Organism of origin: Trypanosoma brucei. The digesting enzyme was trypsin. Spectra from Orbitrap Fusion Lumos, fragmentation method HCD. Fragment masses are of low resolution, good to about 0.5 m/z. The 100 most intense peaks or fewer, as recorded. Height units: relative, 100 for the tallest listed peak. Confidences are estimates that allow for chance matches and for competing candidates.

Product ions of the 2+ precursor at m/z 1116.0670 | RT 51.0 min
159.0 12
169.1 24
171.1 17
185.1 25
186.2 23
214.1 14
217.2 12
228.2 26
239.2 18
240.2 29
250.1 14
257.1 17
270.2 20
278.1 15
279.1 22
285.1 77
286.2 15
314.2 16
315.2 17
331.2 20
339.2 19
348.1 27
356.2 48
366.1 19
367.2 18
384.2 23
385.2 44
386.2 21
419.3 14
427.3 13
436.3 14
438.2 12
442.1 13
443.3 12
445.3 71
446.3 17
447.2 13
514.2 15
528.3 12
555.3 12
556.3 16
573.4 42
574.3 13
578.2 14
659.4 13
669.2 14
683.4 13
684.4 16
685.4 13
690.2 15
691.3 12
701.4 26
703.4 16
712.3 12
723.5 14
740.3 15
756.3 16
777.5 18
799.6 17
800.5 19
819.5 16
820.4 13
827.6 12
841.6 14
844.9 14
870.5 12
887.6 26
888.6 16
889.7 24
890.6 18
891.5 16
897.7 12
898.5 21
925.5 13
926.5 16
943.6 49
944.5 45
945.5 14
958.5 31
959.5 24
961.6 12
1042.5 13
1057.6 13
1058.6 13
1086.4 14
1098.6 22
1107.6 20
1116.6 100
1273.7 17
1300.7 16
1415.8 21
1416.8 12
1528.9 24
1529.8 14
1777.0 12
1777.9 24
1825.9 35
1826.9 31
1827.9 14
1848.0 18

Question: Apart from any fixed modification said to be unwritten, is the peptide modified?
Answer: Yes, it has oxidation on M7.

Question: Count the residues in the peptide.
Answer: Its length is 21 residues.

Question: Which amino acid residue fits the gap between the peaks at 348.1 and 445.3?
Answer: A gap of 97.2 fits proline (P), residue mass 97.1.

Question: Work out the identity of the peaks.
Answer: 171.1 -> b2, 257.1 -> a3, 285.1 -> b3, 331.2 -> y3-NH3, 348.1 -> y3, 356.2 -> a4, 384.2 -> b4, 427.3 -> a5, 438.2 -> b5-NH3, 445.3 -> y4, 446.3 -> y4 isotope, 528.3 -> a6, 555.3 -> y5-H2O, 556.3 -> b6, 573.4 -> y5, 574.3 -> y5 isotope, 683.4 -> y6-H2O, 684.4 -> y6-NH3, 701.4 -> y6, 703.4 -> b7, 800.5 -> y7, 870.5 -> y8-NH3, 887.6 -> y8, 888.6 -> y8 isotope, 958.5 -> y9, 959.5 -> y9 isotope, 1042.5 -> b10-H2O, 1057.6 -> y10, 1273.7 -> b12, 1300.7 -> y12, 1415.8 -> y13, 1416.8 -> y13 isotope, 1528.9 -> y14, 1529.8 -> y14 isotope, 1777.0 -> y16, 1848.0 -> y17

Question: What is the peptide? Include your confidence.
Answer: VANVATM(ox)LDENVASVQKPSEI
Est. probability: 99%

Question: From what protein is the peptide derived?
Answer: Electon transport protein SCO1/SCO2, putative (Tb09.160.1140, Q38FS2), residues 303 to 323.

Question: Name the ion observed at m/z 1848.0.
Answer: The peak at m/z 1848.0 belongs to y17, i.e. the last 17 residues (ATMLDENVASVQKPSEI), charge 1+.

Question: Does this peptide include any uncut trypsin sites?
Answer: Missed sites: 0.